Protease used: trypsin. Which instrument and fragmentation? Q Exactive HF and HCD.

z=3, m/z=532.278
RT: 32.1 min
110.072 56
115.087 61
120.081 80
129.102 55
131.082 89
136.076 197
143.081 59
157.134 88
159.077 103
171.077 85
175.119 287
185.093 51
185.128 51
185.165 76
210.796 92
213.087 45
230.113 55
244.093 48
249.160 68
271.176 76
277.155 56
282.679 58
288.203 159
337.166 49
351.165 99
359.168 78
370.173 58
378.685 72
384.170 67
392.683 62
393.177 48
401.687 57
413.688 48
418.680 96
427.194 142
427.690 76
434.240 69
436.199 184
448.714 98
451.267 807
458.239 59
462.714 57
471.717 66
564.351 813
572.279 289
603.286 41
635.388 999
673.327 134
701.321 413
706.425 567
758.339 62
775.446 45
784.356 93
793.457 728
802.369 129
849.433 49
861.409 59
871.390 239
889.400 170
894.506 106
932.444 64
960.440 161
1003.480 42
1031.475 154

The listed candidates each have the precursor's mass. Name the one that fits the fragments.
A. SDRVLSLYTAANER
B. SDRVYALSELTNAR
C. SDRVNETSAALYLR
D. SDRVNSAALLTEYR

Answer: C (SDRVNETSAALYLR).

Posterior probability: 99%
Assignments: {"internal AA-CO": 115.087, "internal SA-CO": 131.082, "immonium Y": 136.076, "internal AA": 143.081, "internal AL-CO": 157.134, "internal SA": 159.077, "y1": 175.119, "internal AL": 185.128, "internal SAA": 230.113, "internal NE": 244.093, "internal LY-CO": 249.160, "y2-NH3": 271.176, "internal LY": 277.155, "y4²⁺": 282.679, "y2": 288.203, "b6²⁺": 351.165, "b3": 359.168, "b7-H2O²⁺": 392.683, "b7-NH3²⁺": 393.177, "b7²⁺": 401.687, "y3-NH3": 434.240, "b8-H2O²⁺": 436.199, "y3": 451.267, "b4": 458.239, "b9-H2O²⁺": 471.717, "y4": 564.351, "b5": 572.279, "y5": 635.388, "a6": 673.327, "b6": 701.321, "y6": 706.425, "y7-H2O": 775.446, "b7-H2O": 784.356, "y7": 793.457, "b7": 802.369, "a8": 861.409, "b8-H2O": 871.390, "b8": 889.400, "y8": 894.506, "a9": 932.444, "b9": 960.440, "a10": 1003.480, "b10": 1031.475}